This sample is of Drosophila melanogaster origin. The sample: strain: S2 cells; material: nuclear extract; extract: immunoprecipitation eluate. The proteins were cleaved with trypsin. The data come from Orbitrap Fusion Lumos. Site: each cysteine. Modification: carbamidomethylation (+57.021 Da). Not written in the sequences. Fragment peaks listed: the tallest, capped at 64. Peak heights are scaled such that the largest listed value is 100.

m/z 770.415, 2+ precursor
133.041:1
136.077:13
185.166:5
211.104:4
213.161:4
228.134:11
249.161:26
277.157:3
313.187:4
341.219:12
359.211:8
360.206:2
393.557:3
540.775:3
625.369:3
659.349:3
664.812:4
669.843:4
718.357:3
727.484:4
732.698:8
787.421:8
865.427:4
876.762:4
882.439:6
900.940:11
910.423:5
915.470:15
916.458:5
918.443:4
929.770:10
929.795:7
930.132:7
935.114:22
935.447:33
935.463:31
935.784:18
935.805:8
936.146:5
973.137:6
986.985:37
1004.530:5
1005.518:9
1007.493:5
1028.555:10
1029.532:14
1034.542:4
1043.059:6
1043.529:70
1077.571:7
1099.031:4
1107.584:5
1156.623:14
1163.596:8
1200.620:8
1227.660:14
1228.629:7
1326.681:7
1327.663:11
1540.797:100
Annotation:
y6: 659.349
y7: 787.421
y8: 915.470
y9: 1028.555
y10: 1156.623
y11: 1227.660
b3: 313.187
b6: 625.369
y12-17^2: 669.843
Likeliest peptide: LAQAQLQQDLNAAR - 90%
Modified residues: none; Molecular formula: C64H110N22O22; Matched intensity: 11%; Measured neutral mass: 1538.815 Da